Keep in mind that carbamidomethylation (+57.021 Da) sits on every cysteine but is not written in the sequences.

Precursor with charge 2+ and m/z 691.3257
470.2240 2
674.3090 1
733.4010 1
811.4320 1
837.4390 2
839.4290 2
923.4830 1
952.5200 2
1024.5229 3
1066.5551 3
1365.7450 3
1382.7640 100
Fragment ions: 923.4830 = y9, 1024.5229 = y10
Potential peptides: {"NGDATSTFVVAGDK": "60%"}

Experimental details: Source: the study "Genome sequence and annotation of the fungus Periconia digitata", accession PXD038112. The sample under study is from Periconia digitata. Experimental condition: strain: Y3 (CNCM I-4278); material: mycelium. Digestion protease: trypsin. Recorded on timsTOF Pro.